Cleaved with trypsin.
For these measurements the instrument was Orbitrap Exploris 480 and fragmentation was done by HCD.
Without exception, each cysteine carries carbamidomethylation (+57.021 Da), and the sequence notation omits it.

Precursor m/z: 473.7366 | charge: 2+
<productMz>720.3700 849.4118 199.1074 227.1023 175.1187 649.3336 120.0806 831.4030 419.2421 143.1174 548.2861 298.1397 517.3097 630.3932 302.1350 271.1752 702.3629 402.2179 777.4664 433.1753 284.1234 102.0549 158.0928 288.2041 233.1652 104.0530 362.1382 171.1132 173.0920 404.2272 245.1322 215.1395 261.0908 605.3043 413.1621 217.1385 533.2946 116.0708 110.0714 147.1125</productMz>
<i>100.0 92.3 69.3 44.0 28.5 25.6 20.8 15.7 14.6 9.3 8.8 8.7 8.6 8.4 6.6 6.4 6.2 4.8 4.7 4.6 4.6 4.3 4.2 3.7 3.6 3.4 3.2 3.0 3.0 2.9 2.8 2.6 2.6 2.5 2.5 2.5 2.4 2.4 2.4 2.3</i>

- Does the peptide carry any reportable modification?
  No modification to report.

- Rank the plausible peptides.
  PEATEMIR (prob. 0.99)

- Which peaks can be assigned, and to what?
  102.0549: E immonium, 104.0530: M immonium, 158.0928: y1-NH3, 173.0920: int(AT), 175.1187: y1, 199.1074: a2, 217.1385: int(MI-CO), 227.1023: b2, 245.1322: int(MI), 261.0908: int(EM), 271.1752: y2-NH3, 284.1234: int(EAT-H2O), 288.2041: y2, 298.1397: b3, 302.1350: int(EAT), 362.1382: int(TEM), 402.2179: y3-NH3, 419.2421: y3, 433.1753: int(ATEM), 548.2861: y4, 649.3336: y5, 702.3629: y6-H2O, 720.3700: y6, 831.4030: y7-H2O, 849.4118: y7